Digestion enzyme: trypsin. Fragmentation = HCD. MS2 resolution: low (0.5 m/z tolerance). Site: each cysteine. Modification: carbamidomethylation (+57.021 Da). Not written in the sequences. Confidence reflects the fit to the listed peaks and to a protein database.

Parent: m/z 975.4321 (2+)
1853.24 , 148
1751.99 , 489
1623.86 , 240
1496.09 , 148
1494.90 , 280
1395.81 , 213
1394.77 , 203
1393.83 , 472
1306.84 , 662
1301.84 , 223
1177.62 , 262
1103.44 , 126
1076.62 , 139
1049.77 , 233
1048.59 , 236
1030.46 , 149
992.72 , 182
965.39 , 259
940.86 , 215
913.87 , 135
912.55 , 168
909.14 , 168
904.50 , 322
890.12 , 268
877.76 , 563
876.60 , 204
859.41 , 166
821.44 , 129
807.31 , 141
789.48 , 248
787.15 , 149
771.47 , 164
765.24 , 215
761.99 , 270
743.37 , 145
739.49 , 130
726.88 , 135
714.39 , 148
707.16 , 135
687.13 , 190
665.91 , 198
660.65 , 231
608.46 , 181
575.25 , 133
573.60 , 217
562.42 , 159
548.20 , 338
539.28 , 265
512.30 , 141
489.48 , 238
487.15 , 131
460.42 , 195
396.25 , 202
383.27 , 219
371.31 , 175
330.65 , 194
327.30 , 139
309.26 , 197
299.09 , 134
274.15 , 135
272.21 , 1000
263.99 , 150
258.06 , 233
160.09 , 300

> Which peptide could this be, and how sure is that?
1. PTQETSEEGDSETSTVPR: 99%

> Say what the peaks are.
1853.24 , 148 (?)
1751.99 , 489 (y16)
1623.86 , 240 (y15)
1496.09 , 148 (y14 13C)
1494.90 , 280 (y14)
1395.81 , 213 (?)
1394.77 , 203 (y13 13C)
1393.83 , 472 (y13)
1306.84 , 662 (y12)
1301.84 , 223 (?)
1177.62 , 262 (y11)
1103.44 , 126 (?)
1076.62 , 139 (?)
1049.77 , 233 (?)
1048.59 , 236 (y10)
1030.46 , 149 (?)
992.72 , 182 (?)
965.39 , 259 (?)
940.86 , 215 (?)
913.87 , 135 (?)
912.55 , 168 (?)
909.14 , 168 (?)
904.50 , 322 (?)
890.12 , 268 (?)
877.76 , 563 (?)
876.60 , 204 (y8)
859.41 , 166 (?)
821.44 , 129 (?)
807.31 , 141 (?)
789.48 , 248 (y7)
787.15 , 149 (?)
771.47 , 164 (?)
765.24 , 215 (?)
761.99 , 270 (?)
743.37 , 145 (?)
739.49 , 130 (?)
726.88 , 135 (?)
714.39 , 148 (?)
707.16 , 135 (?)
687.13 , 190 (?)
665.91 , 198 (?)
660.65 , 231 (y6)
608.46 , 181 (?)
575.25 , 133 (?)
573.60 , 217 (?)
562.42 , 159 (?)
548.20 , 338 (?)
539.28 , 265 (b5-H2O)
512.30 , 141 (?)
489.48 , 238 (?)
487.15 , 131 (?)
460.42 , 195 (?)
396.25 , 202 (?)
383.27 , 219 (?)
371.31 , 175 (y3)
330.65 , 194 (?)
327.30 , 139 (b3)
309.26 , 197 (b3-H2O)
299.09 , 134 (?)
274.15 , 135 (?)
272.21 , 1000 (y2)
263.99 , 150 (?)
258.06 , 233 (?)
160.09 , 300 (?)

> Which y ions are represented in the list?
y2, y3, y6, y7, y8, y10, y11, y12, y13, y14, y15 and y16.

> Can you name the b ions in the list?
b3.

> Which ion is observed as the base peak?
The ion at m/z 272.21 is y2, corresponding to the last 2 residues (PR), charge 1+.